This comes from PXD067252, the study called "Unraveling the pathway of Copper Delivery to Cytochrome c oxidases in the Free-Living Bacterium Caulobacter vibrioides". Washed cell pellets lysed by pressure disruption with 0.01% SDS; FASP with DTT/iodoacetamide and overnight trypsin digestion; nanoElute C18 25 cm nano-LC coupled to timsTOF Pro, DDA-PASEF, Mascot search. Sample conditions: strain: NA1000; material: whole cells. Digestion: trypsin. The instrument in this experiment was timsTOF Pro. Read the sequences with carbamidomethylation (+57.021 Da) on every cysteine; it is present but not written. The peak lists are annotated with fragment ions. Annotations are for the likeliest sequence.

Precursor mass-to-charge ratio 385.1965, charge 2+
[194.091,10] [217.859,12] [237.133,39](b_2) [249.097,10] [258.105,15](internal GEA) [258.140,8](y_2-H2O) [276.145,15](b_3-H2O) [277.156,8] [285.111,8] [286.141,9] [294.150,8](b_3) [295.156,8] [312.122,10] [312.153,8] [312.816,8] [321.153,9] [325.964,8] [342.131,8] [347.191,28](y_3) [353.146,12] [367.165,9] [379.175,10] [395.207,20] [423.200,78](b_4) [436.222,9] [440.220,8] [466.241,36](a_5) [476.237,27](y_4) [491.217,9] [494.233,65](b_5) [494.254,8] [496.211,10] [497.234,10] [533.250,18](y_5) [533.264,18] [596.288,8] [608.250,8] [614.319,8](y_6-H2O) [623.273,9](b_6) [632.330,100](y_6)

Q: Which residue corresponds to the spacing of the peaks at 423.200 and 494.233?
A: Subtraction gives 71.033, which matches the residue mass of alanine (A) (71.037).

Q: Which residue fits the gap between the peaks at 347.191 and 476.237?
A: Delta = 129.046; match: glutamate (E) (residue mass 129.043).

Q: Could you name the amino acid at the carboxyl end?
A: Lysine (K)

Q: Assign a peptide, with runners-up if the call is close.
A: HVGEAEK, 0.99

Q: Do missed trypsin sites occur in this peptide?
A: Missed cleavages: none.

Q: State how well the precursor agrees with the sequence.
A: +2.4 ppm, based on a calculated m/z of 385.1956.